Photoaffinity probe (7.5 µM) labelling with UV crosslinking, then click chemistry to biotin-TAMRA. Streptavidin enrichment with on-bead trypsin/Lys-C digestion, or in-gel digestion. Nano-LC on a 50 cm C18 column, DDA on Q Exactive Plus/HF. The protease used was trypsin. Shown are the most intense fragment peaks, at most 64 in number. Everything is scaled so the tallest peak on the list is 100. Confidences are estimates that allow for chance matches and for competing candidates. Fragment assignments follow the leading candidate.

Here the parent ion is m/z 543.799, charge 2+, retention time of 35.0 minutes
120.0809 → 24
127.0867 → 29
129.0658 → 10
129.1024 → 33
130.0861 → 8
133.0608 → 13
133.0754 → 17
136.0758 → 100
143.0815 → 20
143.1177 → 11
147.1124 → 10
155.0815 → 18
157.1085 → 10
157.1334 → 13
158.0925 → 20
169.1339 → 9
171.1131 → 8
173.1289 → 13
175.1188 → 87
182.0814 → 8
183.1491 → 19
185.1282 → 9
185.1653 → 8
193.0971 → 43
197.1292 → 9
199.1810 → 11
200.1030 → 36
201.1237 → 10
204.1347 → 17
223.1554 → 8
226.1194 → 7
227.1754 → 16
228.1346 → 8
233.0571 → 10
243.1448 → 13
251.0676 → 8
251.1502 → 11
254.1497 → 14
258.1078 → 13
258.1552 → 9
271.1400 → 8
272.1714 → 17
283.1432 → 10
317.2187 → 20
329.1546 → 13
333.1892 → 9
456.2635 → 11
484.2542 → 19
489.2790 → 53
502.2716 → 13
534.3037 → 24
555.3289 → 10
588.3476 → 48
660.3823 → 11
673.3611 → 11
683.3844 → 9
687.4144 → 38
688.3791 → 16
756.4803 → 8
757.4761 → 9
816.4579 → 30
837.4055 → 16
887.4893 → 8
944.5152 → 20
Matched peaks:
175.1188	y1 +R
333.1892	y3 +AS
489.2790	y5 +GV
588.3476	y6 +V
687.4144	y7 +V
816.4579	y8 +E
887.4893	y9 +A
944.5152	y10 +G
143.0815	b2 +AA
200.1030	b3 +G
271.1400	b4 +A
157.1085	y1-H2O
158.0925	y1-NH3
243.1448	a4
228.1346	internal GVA
258.1078	internal GAE
Proposed peptides:
- AAGAEVVGVASR (0.99)
PTMs: none | Chemical formula: C45H79N15O16 | Calculated monoisotopic mass: 1085.5829 Da | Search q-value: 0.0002 | Taxon: Salpingoeca rosetta | Observed mass: 1085.583 Da